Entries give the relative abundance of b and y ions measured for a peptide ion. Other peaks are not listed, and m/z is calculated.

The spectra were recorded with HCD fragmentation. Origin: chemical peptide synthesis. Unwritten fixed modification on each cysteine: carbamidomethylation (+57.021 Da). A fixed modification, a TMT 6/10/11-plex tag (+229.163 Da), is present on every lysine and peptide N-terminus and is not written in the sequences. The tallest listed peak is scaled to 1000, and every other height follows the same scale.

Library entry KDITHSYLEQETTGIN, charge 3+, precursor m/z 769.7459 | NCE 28
pico 133.061 intens. 371 (y1), pico 246.145 intens. 177 (y2), pico 303.166 intens. 48 (y3),
pico 351.731 intens. 97 (b2²⁺), pico 404.214 intens. 129 (y4), pico 505.262 intens. 48 (y5),
pico 527.326 intens. 129 (b5²⁺), pico 570.843 intens. 113 (b6²⁺), pico 652.374 intens. 274 (b7²⁺),
pico 702.455 intens. 81 (b2), pico 708.916 intens. 597 (b8²⁺), pico 773.438 intens. 952 (b9²⁺),
pico 837.467 intens. 710 (b10²⁺), pico 901.988 intens. 1000 (b11²⁺), pico 952.512 intens. 323 (b12²⁺),
pico 1003.036 intens. 145 (b13²⁺), pico 1031.547 intens. 919 (b14²⁺)

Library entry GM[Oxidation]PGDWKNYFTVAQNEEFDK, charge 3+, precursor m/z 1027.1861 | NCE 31
pico 376.276 intens. 1000 (y1), pico 434.227 intens. 250 (b2), pico 491.303 intens. 250 (y2),
pico 638.371 intens. 250 (y3), pico 680.858 intens. 125 (b8²⁺), pico 703.328 intens. 500 (b5),
pico 762.389 intens. 250 (b9²⁺), pico 767.414 intens. 250 (y4), pico 835.924 intens. 250 (b10²⁺),
pico 886.448 intens. 375 (b11²⁺), pico 896.456 intens. 250 (y5), pico 935.982 intens. 500 (b12²⁺),
pico 971.500 intens. 375 (b13²⁺), pico 1010.499 intens. 375 (y6), pico 1035.530 intens. 250 (b14²⁺),
pico 1092.551 intens. 125 (b15²⁺), pico 1138.558 intens. 375 (y7), pico 1157.072 intens. 125 (b16²⁺),
pico 1189.115 intens. 1000 (y15²⁺), pico 1209.595 intens. 750 (y8), pico 1308.663 intens. 250 (y9),
pico 1323.666 intens. 375 (y18²⁺), pico 1352.641 intens. 250 (b19²⁺), pico 1409.711 intens. 250 (y10),
pico 1556.779 intens. 125 (y11)

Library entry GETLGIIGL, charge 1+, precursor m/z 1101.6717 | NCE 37
pico 287.192 intens. 70 (b1), pico 416.234 intens. 280 (b2), pico 517.282 intens. 400 (b3),
pico 630.366 intens. 270 (b4), pico 687.387 intens. 1000 (b5), pico 800.472 intens. 310 (b6),
pico 913.556 intens. 70 (b7), pico 970.577 intens. 20 (b8)

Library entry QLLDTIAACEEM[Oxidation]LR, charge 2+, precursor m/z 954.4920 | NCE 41
pico 175.119 intens. 420 (y1), pico 288.203 intens. 140 (y2), pico 358.229 intens. 1000 (b1),
pico 435.238 intens. 10 (y3), pico 471.313 intens. 460 (b2), pico 584.397 intens. 200 (b3),
pico 699.424 intens. 570 (b4), pico 800.472 intens. 390 (b5), pico 913.556 intens. 170 (b6),
pico 984.593 intens. 210 (b7), pico 1055.630 intens. 120 (b8), pico 1215.661 intens. 20 (b9),
pico 1344.703 intens. 30 (b10), pico 1473.746 intens. 10 (b11)

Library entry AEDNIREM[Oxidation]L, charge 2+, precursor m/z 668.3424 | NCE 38
pico 132.102 intens. 90 (y1), pico 279.137 intens. 90 (y2), pico 301.207 intens. 310 (b1),
pico 408.180 intens. 20 (y3), pico 430.250 intens. 270 (b2), pico 464.756 intens. 540 (b6²⁺),
pico 529.277 intens. 290 (b7²⁺), pico 545.277 intens. 1000 (b3), pico 564.281 intens. 30 (y4),
pico 602.795 intens. 130 (b8²⁺), pico 659.320 intens. 800 (b4), pico 677.365 intens. 20 (y5),
pico 772.404 intens. 260 (b5), pico 791.408 intens. 90 (y6), pico 906.435 intens. 20 (y7),
pico 1035.478 intens. 20 (y8)

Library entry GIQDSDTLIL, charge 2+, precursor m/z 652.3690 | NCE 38
pico 132.102 intens. 50 (y1), pico 245.186 intens. 200 (y2), pico 287.192 intens. 30 (b1),
pico 400.276 intens. 260 (b2), pico 528.334 intens. 360 (b3), pico 643.361 intens. 530 (b4),
pico 730.393 intens. 230 (b5), pico 845.420 intens. 830 (b6), pico 946.468 intens. 1000 (b7),
pico 1059.552 intens. 340 (b8)

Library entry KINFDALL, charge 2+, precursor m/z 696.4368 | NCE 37
pico 245.186 intens. 20 (y2), pico 481.315 intens. 30 (b4²⁺), pico 538.829 intens. 1000 (b5²⁺),
pico 574.347 intens. 340 (b6²⁺), pico 587.428 intens. 30 (b1), pico 630.889 intens. 80 (b7²⁺),
pico 1076.651 intens. 30 (b5), pico 1147.688 intens. 10 (b6)

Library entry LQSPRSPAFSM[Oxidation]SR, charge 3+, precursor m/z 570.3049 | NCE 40
pico 175.119 intens. 1000 (y1), pico 262.151 intens. 340 (y2), pico 343.254 intens. 381 (b1),
pico 406.192 intens. 41 (y7²⁺), pico 406.253 intens. 680 (b5²⁺), pico 449.769 intens. 206 (b6²⁺),
pico 471.313 intens. 722 (b2), pico 496.218 intens. 62 (y4), pico 498.295 intens. 31 (b7²⁺),
pico 533.814 intens. 526 (b8²⁺), pico 558.345 intens. 897 (b3), pico 607.348 intens. 433 (b9²⁺),
pico 643.287 intens. 113 (y5), pico 650.864 intens. 505 (b10²⁺), pico 655.398 intens. 41 (b4),
pico 714.324 intens. 52 (y6), pico 724.382 intens. 72 (b11²⁺), pico 767.898 intens. 52 (b12²⁺),
pico 811.377 intens. 103 (y7), pico 898.409 intens. 41 (y8), pico 1066.621 intens. 41 (b8)

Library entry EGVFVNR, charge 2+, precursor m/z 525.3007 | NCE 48
pico 175.119 intens. 760 (y1), pico 289.162 intens. 110 (y2), pico 359.213 intens. 200 (b1),
pico 388.230 intens. 100 (y3), pico 416.234 intens. 550 (b2), pico 515.303 intens. 1000 (b3),
pico 535.299 intens. 70 (y4), pico 634.367 intens. 200 (y5), pico 662.371 intens. 390 (b4),
pico 691.389 intens. 160 (y6), pico 761.440 intens. 30 (b5)

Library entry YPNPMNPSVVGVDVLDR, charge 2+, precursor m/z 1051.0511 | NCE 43
pico 175.119 intens. 910 (y1), pico 290.146 intens. 80 (y2), pico 393.234 intens. 1000 (b1),
pico 403.230 intens. 110 (y3), pico 490.286 intens. 80 (b2), pico 502.298 intens. 980 (y4),
pico 604.329 intens. 490 (b3), pico 617.325 intens. 80 (y5), pico 701.382 intens. 50 (b4),
pico 716.394 intens. 30 (y6), pico 773.415 intens. 160 (y7), pico 832.422 intens. 110 (b5),
pico 872.484 intens. 140 (y8), pico 946.465 intens. 150 (b6), pico 971.552 intens. 60 (y9),
pico 1058.584 intens. 70 (y10), pico 1130.550 intens. 20 (b8), pico 1155.637 intens. 370 (y11),
pico 1269.680 intens. 90 (y12), pico 1400.720 intens. 30 (y13), pico 1497.773 intens. 90 (y14),
pico 1611.816 intens. 20 (y15), pico 1708.869 intens. 60 (y16)

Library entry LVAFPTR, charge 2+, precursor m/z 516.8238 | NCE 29
pico 175.119 intens. 1000 (y1), pico 276.167 intens. 20 (y2), pico 343.254 intens. 530 (b1),
pico 373.219 intens. 130 (y3), pico 442.323 intens. 310 (b2), pico 513.360 intens. 470 (b3),
pico 520.288 intens. 100 (y4), pico 591.325 intens. 280 (y5), pico 660.428 intens. 890 (b4),
pico 690.393 intens. 490 (y6), pico 757.481 intens. 30 (b5), pico 858.529 intens. 320 (b6)

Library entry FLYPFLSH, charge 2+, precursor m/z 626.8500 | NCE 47
pico 156.077 intens. 1000 (y1), pico 243.109 intens. 270 (y2), pico 356.193 intens. 20 (y3),
pico 377.239 intens. 870 (b1), pico 490.323 intens. 870 (b2), pico 653.386 intens. 500 (b3),
pico 750.439 intens. 20 (b4), pico 897.507 intens. 20 (b5)

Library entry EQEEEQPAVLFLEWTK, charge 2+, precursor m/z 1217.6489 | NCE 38
pico 359.213 intens. 400 (b1), pico 376.276 intens. 540 (y1), pico 477.323 intens. 490 (y2),
pico 487.271 intens. 300 (b2), pico 616.314 intens. 390 (b3), pico 663.403 intens. 590 (y3),
pico 745.357 intens. 510 (b4), pico 792.445 intens. 300 (y4), pico 874.399 intens. 730 (b5),
pico 905.529 intens. 220 (y5), pico 1002.458 intens. 1000 (b6), pico 1052.598 intens. 230 (y6),
pico 1099.510 intens. 60 (b7), pico 1165.682 intens. 220 (y7), pico 1170.548 intens. 300 (b8),
pico 1264.750 intens. 70 (y8), pico 1269.616 intens. 240 (b9), pico 1335.787 intens. 30 (y9),
pico 1382.700 intens. 130 (b10), pico 1432.840 intens. 250 (y10), pico 1529.769 intens. 40 (b11),
pico 1560.899 intens. 30 (y11), pico 1771.895 intens. 20 (b13)

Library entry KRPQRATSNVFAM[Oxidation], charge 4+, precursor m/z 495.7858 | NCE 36
pico 166.053 intens. 720 (y1), pico 237.090 intens. 260 (y2), pico 372.268 intens. 30 (b2²⁺),
pico 375.585 intens. 20 (b5³⁺), pico 384.159 intens. 10 (y3), pico 461.958 intens. 30 (b8³⁺),
pico 499.972 intens. 1000 (b9³⁺), pico 532.995 intens. 770 (b10³⁺), pico 582.018 intens. 950 (b11³⁺),
pico 605.697 intens. 350 (b12³⁺), pico 749.454 intens. 150 (b9²⁺), pico 798.989 intens. 100 (b10²⁺),
pico 872.523 intens. 30 (b11²⁺)